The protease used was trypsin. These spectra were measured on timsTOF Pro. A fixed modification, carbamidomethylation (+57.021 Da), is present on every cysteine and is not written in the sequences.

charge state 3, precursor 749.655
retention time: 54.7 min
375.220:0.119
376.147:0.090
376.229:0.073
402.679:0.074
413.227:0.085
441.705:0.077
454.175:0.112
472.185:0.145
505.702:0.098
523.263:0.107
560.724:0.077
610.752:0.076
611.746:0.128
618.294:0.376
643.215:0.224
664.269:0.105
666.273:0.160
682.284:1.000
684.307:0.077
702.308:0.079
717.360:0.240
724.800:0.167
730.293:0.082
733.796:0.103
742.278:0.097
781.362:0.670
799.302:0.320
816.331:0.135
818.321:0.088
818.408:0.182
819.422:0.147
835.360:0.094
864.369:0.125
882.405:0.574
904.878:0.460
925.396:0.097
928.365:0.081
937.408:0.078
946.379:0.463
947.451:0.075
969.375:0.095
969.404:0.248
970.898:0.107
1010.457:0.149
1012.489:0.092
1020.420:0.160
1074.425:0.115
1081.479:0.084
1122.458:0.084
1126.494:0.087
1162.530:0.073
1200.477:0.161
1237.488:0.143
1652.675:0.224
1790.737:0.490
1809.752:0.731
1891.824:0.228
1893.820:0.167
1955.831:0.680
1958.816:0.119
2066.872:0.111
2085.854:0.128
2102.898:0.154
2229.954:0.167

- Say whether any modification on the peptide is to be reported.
  Yes. Modification entry: oxidation on M16.

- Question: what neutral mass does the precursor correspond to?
  2245.943 Da; that is (m/z − 1.00728) times 3.

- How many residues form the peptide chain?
  19 amino acid residues.

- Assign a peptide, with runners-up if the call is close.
  SGFFGVHCETDQTVCM(ox)LDK (confident)

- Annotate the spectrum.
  {"y3": 375.220, "y5": 682.284, "y6": 781.362, "y7": 882.405, "y7++": 441.705, "y8": 1010.457, "y13": 1652.675, "y15++": 904.878, "y16": 1955.831, "y17": 2102.898, "b10": 1122.458, "b11": 1237.488, "b13++": 733.796, "y5-H2O": 664.269, "y6-CH4SO": 717.360, "y7-CH4SO": 818.408, "y10-CH4SO": 1162.530, "y13-NH3++": 818.321, "y15-H2O": 1790.737, "y16-CH4SO": 1891.824, "y16-H2O++": 969.404, "y17-NH3": 2085.854, "b13-H2O++": 724.800, "b16-NH3++": 928.365}

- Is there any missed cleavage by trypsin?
  No.